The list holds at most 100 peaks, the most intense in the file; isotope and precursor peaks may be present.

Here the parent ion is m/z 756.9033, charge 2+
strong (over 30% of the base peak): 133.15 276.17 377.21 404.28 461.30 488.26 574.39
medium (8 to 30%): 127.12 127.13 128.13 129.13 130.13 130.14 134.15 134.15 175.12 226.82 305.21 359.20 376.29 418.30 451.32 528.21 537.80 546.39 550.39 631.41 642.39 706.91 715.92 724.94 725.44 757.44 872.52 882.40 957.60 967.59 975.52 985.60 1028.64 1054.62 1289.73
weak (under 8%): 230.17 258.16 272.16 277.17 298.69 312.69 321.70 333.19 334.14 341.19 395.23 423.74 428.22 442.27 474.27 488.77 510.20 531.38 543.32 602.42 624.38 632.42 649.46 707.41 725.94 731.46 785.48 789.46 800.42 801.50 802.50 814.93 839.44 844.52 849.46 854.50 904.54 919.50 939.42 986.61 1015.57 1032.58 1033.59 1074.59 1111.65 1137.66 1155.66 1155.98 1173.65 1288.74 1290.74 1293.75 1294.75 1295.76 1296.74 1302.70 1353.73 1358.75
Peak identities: 175.12 = y1; 276.17 = y2; 377.21 = y3; 528.21 = y4; 882.40 = y8; 939.42 = y9; 404.28 = b1; 461.30 = b2; 574.39 = b3; 631.41 = b4; 785.48 = b6; 872.52 = b7; 985.60 = b8; 258.16 = y2-H2O; 359.20 = y3-H2O; 510.20 = y4-H2O; 854.50 = b7-H2O; 967.59 = b8-H2O; 376.29 = a1; 546.39 = a3; 844.52 = a7; 957.60 = a8; 305.21 = intact tag; 127.12 = tag reporter; 127.13 = tag reporter; 128.13 = tag reporter; 129.13 = tag reporter; 130.13 = tag reporter; 130.14 = tag reporter; 133.15 = tag reporter; 134.15 = tag reporter; 134.15 = tag reporter; 277.17 = y2+i; 632.42 = b4+i; 986.61 = b8+i
Best candidate: [TMTpro]-VGIGPGSIC[Trioxidation]TTR
Assignment confidence: high, 90%
Competing matches: none found
Bonds covered: 10 of 11
Precursor neutral mass: 1511.792 Da
Residues the ladder does not order: P5-G6

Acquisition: Protein cleavage by trypsin. The instrument used was Orbitrap Fusion Lumos.